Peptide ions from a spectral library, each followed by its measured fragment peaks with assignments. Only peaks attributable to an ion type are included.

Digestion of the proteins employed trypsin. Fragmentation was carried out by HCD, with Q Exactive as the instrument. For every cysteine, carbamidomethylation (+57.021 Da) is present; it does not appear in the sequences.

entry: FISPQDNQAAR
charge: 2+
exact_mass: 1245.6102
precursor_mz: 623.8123
mz: [86.0970,101.0714,120.0809,157.0972,175.1190,185.0920,201.1234,226.1183,233.1646,246.1561,261.1595,348.1914,441.7058,450.2196,485.2216,493.7360,559.2966,573.2990,674.3210,802.3762,899.4303,986.4638]
intensity: [49,21,33,8,23,8,7,10,76,9,39,17,8,100,7,50,12,8,21,18,59,61]
annotation: ["Imm-L/I","Imm-Q","Imm-F","int SP-CO","y1","int SP","int IS","int PQ","a2","y2","b2","b3","y8-NH3²⁺","y8²⁺","y9-NH3²⁺","y9²⁺","y5","b5","y6","b7","y8","y9"]
Confidence in the match: 99%